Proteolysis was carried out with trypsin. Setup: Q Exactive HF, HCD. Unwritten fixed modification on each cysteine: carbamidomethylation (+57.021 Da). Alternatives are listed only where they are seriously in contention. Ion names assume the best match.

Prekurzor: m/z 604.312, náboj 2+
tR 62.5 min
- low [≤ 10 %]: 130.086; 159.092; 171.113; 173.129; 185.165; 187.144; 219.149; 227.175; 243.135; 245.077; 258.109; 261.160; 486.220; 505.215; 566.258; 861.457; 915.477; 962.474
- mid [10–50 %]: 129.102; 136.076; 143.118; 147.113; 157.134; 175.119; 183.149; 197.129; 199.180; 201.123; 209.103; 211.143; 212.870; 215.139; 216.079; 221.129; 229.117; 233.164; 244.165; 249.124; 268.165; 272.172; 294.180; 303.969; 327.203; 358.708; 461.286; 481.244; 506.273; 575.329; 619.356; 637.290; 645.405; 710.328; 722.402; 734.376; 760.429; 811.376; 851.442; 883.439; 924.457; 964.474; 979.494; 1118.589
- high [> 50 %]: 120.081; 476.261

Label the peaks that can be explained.
175.119	y1
476.261	y4
575.329	y5
722.402	y6
851.442	y7
979.494	y8
229.117	b2
486.220	b4
962.474	y8-NH3
481.244	y8-H2O^2
201.123	a2
120.081	immonium F

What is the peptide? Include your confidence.
1. DLQEFVPFGR (confidence 0.99)

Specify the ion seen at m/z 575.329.
Peak at m/z 575.329, assigned y5: the last 5 residues (VPFGR), charge 1+.

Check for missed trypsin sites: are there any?
None were missed.

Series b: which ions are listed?
b2 and b4.